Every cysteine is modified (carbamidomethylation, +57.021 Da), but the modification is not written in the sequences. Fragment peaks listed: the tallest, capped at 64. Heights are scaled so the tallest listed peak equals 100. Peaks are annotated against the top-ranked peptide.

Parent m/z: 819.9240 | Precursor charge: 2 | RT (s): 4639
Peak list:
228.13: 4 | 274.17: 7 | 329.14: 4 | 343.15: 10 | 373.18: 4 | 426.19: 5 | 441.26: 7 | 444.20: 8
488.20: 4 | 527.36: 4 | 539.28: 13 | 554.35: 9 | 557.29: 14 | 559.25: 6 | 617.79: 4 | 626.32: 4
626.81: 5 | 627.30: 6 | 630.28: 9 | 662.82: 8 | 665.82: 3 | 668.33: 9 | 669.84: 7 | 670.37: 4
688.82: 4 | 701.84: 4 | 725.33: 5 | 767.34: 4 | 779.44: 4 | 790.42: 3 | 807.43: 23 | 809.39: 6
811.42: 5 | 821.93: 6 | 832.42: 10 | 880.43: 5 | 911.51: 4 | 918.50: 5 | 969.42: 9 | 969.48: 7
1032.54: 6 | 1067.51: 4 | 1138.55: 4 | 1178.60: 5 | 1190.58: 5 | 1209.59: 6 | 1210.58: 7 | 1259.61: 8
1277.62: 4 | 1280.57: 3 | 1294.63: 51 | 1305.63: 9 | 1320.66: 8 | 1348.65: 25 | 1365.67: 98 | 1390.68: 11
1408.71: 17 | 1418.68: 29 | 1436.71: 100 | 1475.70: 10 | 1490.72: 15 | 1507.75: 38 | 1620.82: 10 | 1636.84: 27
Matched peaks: b13 (1436.71); b12 (1365.67); b11 (1294.63); b14 (1507.75); b13-18 (1418.68); b12-17 (1348.65); b7 (807.43); a13 (1408.71); b14-17 (1490.72); b5 (557.29); b5-18 (539.28); b3 (343.15); y8 (832.42); PQFDAA internal (630.28); b4 (444.20); y3 (274.17); y9 (969.48); b9 (1032.54); PQFDA internal (559.25); precursor-17^2+ (811.42); b4-18 (426.19); y11-17 (1178.60); b6 (670.37); DAAA internal (329.14); b2 (228.13); b11-17 (1277.62); a7 (779.44); b7-17 (790.42)
Ranking:
* NLDTLLHPQFDAAAL (secure, 99%)
Precursor error: -4.8 ppm
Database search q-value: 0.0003
Precursor neutral mass: 1637.833 Da
Termini: one end was not made by the enzyme

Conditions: The digest was prepared with trypsin.